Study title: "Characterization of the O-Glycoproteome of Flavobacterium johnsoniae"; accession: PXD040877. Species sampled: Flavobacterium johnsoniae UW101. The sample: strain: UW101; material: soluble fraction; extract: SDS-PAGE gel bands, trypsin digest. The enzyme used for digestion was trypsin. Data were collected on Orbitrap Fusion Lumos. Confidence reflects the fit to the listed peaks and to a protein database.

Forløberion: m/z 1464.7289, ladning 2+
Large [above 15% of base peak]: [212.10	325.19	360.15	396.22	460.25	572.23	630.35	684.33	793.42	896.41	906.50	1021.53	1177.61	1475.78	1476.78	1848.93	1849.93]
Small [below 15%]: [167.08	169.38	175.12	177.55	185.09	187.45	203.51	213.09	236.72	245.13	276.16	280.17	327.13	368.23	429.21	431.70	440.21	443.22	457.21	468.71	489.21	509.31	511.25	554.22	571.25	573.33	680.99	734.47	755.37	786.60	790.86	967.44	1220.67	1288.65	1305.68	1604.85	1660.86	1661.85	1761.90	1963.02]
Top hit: (+26)-DAPFDPNIALSTGQGLQGVDIYGLPSTR
Confidence in the match: probable, 90%
PTMs: an acetaldehyde adduct on the N-terminus | Calculated mass: 2927.4665 Da | Error: -7.9 ppm | Matched intensity: 88% | Protein's organism: Flavobacterium johnsoniae | Neutral mass: 2927.443 Da | Order not shown by the fragments: D1-A2, P3-F4, P6-I8, G13-Q14, G15-L16, G18-V19, P25-S26
Fragment assignments: y1+ 175.12, a2+ 185.09, int(PN) 212.10, b2+ 213.09, int(PF) 245.13, y2+ 276.16, int(PNI) 325.19, int(DPN) 327.13, int(PFD) 360.15, int(PNIA) 396.22, a4+ 429.21, int(DPNI) 440.21, y4-NH3+ 443.22, b4+ 457.21, y4+ 460.25, int(PNIAL) 509.31, b5-H2O+ 554.22, int(PFDPN) 571.25, b5+ 572.23, y5+ 573.33, y6+ 630.35, int(PFDPNI) 684.33, y7+ 793.42, b8+ 896.41, y8+ 906.50, b9+ 967.44, y9+ 1021.53, y11+ 1177.61, y12-NH3+ 1288.65, y12+ 1305.68, y14+ 1475.78, y14+ isotope 1476.78, y16+ 1660.86, y16+ isotope 1661.85, y17+ 1761.90, y18+ 1848.93, y18+ isotope 1849.93